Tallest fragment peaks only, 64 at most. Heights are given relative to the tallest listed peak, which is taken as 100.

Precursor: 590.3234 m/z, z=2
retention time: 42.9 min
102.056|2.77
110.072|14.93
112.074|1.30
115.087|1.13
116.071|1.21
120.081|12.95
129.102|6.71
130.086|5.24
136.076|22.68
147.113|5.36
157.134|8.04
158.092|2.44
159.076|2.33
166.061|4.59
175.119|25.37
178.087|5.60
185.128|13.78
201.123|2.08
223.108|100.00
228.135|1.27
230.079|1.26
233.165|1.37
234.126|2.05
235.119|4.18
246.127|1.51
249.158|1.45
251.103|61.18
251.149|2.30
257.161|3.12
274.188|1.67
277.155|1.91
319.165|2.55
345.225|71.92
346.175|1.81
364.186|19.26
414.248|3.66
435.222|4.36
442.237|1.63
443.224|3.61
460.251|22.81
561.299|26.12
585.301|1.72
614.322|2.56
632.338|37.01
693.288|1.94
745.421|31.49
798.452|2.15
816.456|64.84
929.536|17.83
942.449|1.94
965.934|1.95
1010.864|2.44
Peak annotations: 175.119 y1+ +R, 274.188 y2+ +V, 345.225 y3+ +A, 460.251 y4+ +N(+0.98), 561.299 y5+ +T, 632.338 y6+ +A, 745.421 y7+ +L, 816.456 y8+ +A, 929.536 y9+ +I, 251.103 b2+ +SY, 364.186 b3+ +I, 435.222 b4+ +A, 158.092 y1-NH3+, 257.161 y2-NH3+, 443.224 y4-NH3+, 614.322 y6-H2O+, 798.452 y8-H2O+, 346.175 b3-H2O+, 223.108 a2+, 157.134 int(IA-CO), 185.128 int(IA), 249.158 int(YI-CO), 277.155 int(YI), 136.076 immonium Y
Proposed peptides:
1. SYIALATN(+0.98)AVR 99%
Calculated mass: 1178.6295 Da
Mass error: +2.3 ppm
Share of listed intensity explained: 85%
Cleavages seen: 9 of 10
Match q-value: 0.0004
Protein: NADH oxidase (TPE_0842, S5ZYX1)
Protein positions: 306-316
Order taken from the database: S1-Y2

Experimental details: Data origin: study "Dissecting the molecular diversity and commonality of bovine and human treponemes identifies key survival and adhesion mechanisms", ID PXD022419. The sample: organism: Treponema pedis; material: cell pellet. The proteins underwent trypsin digestion. MS used: Q Exactive.